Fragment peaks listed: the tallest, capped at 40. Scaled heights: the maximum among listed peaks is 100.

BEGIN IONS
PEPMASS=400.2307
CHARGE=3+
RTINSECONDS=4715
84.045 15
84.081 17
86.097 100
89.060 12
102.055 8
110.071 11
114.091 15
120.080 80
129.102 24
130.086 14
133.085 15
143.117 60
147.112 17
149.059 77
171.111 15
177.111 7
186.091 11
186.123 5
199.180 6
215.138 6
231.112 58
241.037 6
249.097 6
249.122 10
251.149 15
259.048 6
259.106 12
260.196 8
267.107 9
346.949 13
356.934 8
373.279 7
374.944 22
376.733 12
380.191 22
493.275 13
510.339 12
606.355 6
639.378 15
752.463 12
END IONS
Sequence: EFGLLEHLLK
Posterior probability: 99%
Molecular formula: C57H91N13O15; Theoretical neutral mass: 1197.6758 Da; Intensity explained: 65%; Bond coverage: 6 of 9; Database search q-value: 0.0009; Organism: Nitrospira moscoviensis
Interpreted peaks: y1 +K (147.112), y2 +L (260.196), y3 +L (373.279), y4 +H (510.339), y5 +E (639.378), y6 +L (752.463), y6++ (376.733), y1-H2O (129.102), y1-NH3 (130.086), b2-H2O (259.106), a1 (102.055), a2 (249.122), int(GL-CO) (143.117), int(GL) (171.111), int(EH-H2O) (249.097), int(HL) (251.149), int(EH) (267.107), int(LEH) (380.191), int(LLEH) (493.275), imm E-H2O (84.045), imm K-NH3 (84.081), imm L/I (86.097), imm H (110.071), imm F (120.080)

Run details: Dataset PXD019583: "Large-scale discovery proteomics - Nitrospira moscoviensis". The specimen is from Nitrospira moscoviensis. Experimental condition: run type: fraction series; strain: M-1; genome: NZ_CP011801.1; material: cells; medium: NOB mineral salts medium with nitrite; setting: membrane bioreactor, steady state; extract: soluble protein fraction, high pH reversed-phase fractionated; fraction: high pH fraction 6. The enzyme used for digestion was trypsin. The peptides were measured on Q Exactive.